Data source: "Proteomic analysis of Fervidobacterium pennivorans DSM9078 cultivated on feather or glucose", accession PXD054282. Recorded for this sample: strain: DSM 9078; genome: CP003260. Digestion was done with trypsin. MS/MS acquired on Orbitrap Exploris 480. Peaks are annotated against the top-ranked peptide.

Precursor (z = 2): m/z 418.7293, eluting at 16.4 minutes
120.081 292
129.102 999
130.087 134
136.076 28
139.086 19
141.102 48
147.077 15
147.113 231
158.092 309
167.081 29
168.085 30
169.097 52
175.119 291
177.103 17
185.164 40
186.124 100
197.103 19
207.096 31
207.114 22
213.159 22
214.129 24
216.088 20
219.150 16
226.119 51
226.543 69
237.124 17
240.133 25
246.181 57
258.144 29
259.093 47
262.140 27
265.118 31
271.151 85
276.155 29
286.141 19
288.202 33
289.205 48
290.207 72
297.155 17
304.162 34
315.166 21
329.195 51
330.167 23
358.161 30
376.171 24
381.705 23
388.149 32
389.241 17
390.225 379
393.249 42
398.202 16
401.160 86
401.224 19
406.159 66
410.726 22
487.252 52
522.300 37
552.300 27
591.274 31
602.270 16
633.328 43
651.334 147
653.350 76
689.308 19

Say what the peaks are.
147.113  y1
246.181  y2
393.249  y3
651.334  y5
186.124  b2
315.166  b3
591.274  b5
129.102  y1-H2O
130.087  y1-NH3
633.328  y5-H2O
381.705  y6-NH3++
169.097  b2-NH3
297.155  b3-H2O
388.149  internal EEF-H2O
406.159  internal EEF
120.081  immonium F

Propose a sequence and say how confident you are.
GKEEFVK
Estimated confidence: 99%

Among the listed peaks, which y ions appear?
y1, y2, y3 and y5.

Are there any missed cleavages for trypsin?
The missed-cleavage count is 1, with no cut after K2.